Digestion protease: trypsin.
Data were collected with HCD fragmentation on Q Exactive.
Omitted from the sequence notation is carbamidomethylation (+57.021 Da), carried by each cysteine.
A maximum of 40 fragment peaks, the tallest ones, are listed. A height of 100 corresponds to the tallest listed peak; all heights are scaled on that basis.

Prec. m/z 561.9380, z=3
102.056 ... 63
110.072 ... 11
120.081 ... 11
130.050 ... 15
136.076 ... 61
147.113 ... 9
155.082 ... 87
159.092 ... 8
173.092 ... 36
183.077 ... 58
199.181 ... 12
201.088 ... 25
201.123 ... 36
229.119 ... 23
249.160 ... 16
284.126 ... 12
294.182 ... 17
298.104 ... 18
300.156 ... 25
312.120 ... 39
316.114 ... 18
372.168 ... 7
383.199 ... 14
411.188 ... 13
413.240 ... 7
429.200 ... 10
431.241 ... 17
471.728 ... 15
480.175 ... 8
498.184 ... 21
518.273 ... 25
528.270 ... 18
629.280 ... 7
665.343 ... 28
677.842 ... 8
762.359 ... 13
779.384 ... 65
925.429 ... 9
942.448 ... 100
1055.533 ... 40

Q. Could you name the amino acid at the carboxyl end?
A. Lysine, K.

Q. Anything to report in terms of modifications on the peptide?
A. No modification to report.

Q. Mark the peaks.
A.
147.113,y1 +K
294.182,y2 +F
431.241,y3 +H
518.273,y4 +S
665.343,y5 +F
779.384,y6 +N
942.448,y7 +Y
471.728,y7++
1055.533,y8 +L
528.270,y8++
677.842,y11++ +ADI
201.088,b2 +EA
629.280,b6
762.359,y6-NH3
925.429,y7-NH3
183.077,b2-H2O
312.120,b3-H2O
498.184,b5-H2O
102.056,a1
173.092,a2
201.123,int(DI-CO)
229.119,int(DI)
298.104,int(EAD-H2O)
300.156,int(ADI)
316.114,int(EAD)
372.168,int(FSH)
413.240,int(ADIL)
429.200,int(EADI)
110.072,imm. H
120.081,imm. F
136.076,imm. Y

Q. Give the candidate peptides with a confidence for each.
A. EAEADILYNFSHFK (confidence 0.99)